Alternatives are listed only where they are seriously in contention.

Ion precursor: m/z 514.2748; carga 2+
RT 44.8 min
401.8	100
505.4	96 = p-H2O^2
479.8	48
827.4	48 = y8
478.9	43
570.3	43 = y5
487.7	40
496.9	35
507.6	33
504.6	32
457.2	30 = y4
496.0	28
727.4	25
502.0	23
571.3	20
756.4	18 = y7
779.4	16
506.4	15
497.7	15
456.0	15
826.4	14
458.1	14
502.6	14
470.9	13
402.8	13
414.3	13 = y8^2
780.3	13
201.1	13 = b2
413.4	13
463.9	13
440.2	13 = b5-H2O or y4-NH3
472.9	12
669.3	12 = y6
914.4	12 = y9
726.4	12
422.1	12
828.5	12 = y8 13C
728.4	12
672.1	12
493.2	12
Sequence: ISASVLSDHV - 0.99
Chemical formula: C44H74N12O16
Calculated monoisotopic mass: 1026.5346 Da
Error: +0.5 ppm

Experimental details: Enzyme: trypsin. Which fragmentation method? CID. Fragments were measured at unit resolution, so match them within 0.5 m/z.